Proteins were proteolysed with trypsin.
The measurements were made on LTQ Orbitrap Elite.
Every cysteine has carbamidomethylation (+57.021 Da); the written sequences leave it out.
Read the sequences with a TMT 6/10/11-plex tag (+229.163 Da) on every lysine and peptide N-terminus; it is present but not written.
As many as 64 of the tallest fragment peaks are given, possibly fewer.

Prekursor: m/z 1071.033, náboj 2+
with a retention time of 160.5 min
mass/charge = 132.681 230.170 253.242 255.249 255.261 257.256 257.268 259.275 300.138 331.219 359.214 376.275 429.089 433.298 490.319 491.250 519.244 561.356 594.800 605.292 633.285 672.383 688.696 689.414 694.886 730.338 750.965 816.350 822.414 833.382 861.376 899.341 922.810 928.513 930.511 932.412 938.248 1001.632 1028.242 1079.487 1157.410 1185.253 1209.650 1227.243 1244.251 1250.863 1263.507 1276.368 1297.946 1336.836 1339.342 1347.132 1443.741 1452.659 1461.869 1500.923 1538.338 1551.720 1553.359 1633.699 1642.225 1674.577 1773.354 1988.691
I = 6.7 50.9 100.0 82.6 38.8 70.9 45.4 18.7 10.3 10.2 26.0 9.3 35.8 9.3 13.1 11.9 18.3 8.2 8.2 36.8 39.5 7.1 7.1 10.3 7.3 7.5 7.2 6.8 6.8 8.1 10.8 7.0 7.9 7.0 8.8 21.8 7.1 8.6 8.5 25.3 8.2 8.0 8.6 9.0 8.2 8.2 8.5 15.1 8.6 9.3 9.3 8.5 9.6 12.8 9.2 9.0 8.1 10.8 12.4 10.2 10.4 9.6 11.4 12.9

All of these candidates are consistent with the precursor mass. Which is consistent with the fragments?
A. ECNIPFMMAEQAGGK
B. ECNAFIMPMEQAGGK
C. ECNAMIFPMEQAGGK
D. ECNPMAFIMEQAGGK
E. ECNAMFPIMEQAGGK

Choice D, ECNPMAFIMEQAGGK.

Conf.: 0.99
Annotated peaks:
ion	m/z
y1	376.275
y2	433.298
y3	490.319
y4	561.356
y5	689.414
y9	1209.650
b1	359.214
b2	519.244
b3	633.285
b4	730.338
b5	861.376
b6	932.412
b7	1079.487
b10	1452.659
y5-NH3	672.383
a1	331.219
a2	491.250
a3	605.292
a5	833.382
internal PMA	300.138
tag ion	230.170